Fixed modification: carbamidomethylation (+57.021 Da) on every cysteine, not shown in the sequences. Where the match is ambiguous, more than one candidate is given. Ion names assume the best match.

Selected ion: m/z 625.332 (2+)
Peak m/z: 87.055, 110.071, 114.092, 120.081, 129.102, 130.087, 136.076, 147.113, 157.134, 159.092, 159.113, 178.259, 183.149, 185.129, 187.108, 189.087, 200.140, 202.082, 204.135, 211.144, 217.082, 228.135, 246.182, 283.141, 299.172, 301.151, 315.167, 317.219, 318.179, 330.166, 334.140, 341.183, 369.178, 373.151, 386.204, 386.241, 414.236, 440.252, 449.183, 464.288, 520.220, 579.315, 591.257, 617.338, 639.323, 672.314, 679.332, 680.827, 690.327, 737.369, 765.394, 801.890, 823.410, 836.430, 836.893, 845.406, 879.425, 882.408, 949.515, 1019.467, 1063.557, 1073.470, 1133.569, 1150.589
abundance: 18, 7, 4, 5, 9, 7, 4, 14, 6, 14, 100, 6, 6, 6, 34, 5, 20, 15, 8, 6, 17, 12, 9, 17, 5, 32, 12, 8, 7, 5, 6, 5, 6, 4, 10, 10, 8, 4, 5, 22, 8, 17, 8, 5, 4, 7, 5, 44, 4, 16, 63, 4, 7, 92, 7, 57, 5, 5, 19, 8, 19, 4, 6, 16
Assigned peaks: 87.055 -> imm. N, 120.081 -> imm. F, 129.102 -> y1-H2O, 130.087 -> y1-NH3, 147.113 -> y1, 157.134 -> internal LA-CO, 159.092 -> imm. W, 159.113 -> a2, 185.129 -> internal LA, 187.108 -> b2, 200.140 -> internal NL-CO, 202.082 -> internal SN, 228.135 -> internal NL, 246.182 -> y2, 283.141 -> b3-H2O, 299.172 -> internal NLA, 301.151 -> b3, 315.167 -> internal SNL, 317.219 -> y3, 334.140 -> internal DFA, 373.151 -> internal AWD, 386.204 -> internal SNLA, 386.241 -> a4, 414.236 -> b4, 449.183 -> internal WDF, 464.288 -> y4, 520.220 -> internal AWDF, 579.315 -> y5, 765.394 -> y6, 836.430 -> y7, 949.515 -> y8, 1063.557 -> y9, 1133.569 -> y10-NH3, 1150.589 -> y10
Assignment: VSNLAWDFAVK
Confidence: very high
Modifications: none; Monoisotopic mass: 1248.6503 Da; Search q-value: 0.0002; Cleavage: one end was not made by the enzyme; Order taken from the database: none

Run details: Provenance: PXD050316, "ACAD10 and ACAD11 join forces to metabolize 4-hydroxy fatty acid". The sample analysed here came from Homo sapiens. Recorded for this sample: material: cell lysate affinity pull-down; extract: anti-HA pull-down. The digest was prepared with trypsin. MS instrument: Orbitrap Fusion Lumos | fragmentation: HCD.